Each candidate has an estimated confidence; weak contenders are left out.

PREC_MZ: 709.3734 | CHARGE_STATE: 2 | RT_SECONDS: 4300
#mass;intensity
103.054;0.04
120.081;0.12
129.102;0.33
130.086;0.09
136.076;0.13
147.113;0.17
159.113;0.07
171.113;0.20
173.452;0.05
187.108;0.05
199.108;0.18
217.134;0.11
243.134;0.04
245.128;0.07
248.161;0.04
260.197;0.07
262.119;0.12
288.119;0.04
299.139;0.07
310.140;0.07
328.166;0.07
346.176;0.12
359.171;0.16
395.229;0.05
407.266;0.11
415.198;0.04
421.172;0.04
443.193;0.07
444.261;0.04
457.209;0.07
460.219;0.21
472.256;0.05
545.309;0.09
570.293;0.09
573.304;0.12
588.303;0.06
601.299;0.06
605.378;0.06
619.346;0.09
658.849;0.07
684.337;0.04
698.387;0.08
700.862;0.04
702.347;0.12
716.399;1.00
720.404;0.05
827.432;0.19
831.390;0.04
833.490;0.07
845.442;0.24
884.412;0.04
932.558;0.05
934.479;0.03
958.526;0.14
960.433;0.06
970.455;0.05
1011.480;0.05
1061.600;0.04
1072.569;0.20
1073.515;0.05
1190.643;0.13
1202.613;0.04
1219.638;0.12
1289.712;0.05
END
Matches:
1. TPFNIEPPDFLK - 99%
Chemical formula: C68H100N14O19
Bonds covered: 10 of 11
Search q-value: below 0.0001
Source protein: Membrane protease subunit, stomatin/prohibitin-like protein (SMUL_0240, A0AA86AKG7)
Protein's organism: Sulfurospirillum multivorans
Stretches of unproven order: P8-D9
Assigned peaks:
y1 147.113
y2 260.197
y3 407.266
y5 619.346
y6 716.399
y7 845.442
y8 958.526
y9 1072.569
y10 1219.638
y11 2+ 658.849
b2 199.108
b3 346.176
b4 460.219
b5 573.304
b6 702.347
b9 1011.480
y1-H2O 129.102
y1-NH3 130.086
y6-H2O 698.387
y7-H2O 827.432
y10-NH3 1202.613
b3-H2O 328.166
b4-NH3 443.193
b6-H2O 684.337
a2 171.113
a5 545.309
parent-NH3 2+ 700.862
int(PF-CO) 217.134
int(IE) 243.134
int(PF) 245.128
int(FN) 262.119
int(PPD) 310.140
int(PFN) 359.171
int(PPDF) 457.209
int(PFNI) 472.256
int(PPDFL) 570.293
int(PFNIE) 601.299
imm. F 120.081

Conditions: The study's record names Sulfurospirillum multivorans and Sulfurospirillum cavolei NBRC 109482. Proteomics of Sulfurospirillum multivorans and Sulfurospirillum cavolei to study fermentative hydrogen production. Cells were grown on pyruvate alone (fermentation) or pyruvate with fumarate as electron acceptor (respiration), and their proteomes were compared to identify the hydrogenase and enzymes involved in fermentation. Conditions of this sample: material: cells; extract: crude extract, short SDS gel cleanup. Enzymatic digestion was performed using trypsin. Data were collected with HCD fragmentation on Orbitrap Fusion.